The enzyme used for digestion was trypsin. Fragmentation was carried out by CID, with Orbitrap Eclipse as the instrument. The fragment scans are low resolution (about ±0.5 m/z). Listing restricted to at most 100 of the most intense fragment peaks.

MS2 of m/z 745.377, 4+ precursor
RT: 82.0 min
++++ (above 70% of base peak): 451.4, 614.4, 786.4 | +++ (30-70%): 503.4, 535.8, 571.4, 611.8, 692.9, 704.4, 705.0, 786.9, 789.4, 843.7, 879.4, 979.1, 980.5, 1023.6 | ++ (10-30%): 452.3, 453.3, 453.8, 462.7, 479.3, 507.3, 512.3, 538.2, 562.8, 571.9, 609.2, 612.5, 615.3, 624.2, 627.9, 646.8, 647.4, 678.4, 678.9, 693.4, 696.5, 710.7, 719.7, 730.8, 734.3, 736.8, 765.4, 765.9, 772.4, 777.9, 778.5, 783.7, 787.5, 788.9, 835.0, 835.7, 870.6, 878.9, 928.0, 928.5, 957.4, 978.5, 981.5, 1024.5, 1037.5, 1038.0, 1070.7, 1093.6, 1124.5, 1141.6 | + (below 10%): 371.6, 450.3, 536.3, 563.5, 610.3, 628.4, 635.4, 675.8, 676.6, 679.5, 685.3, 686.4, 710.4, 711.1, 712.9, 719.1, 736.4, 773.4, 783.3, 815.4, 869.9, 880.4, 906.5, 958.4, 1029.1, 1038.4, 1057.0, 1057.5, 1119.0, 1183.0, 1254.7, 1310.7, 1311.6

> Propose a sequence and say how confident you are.
(+304.21)-STESNTVTWNFGQPGYYGAYK(+304.21)
Chance of being right: 0.99

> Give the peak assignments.
614.4	y(2)
451.4	y(1)
786.4	b(11)^2
611.8	y(8)^2
1023.6	b(7)
704.4	y(10)^2
978.5	y(14)^2
615.3	y(2) isotope
878.9	b(13)^2
835.0	y(12)^2
1037.5	b(16)^2
452.3	y(1) isotope
1024.5	b(7) isotope
1124.5	b(8)
1119.0	b(17)^2
685.3	y(3)
1310.7	b(9)
1311.6	b(9) isotope
712.9	b(10)^2
906.5	b(6)-H2O
371.6	y(4)^2
1183.0	b(19)^2
815.4	b(12)^2

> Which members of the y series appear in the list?
y1, y2, y3, y4, y8, y10, y12 and y14.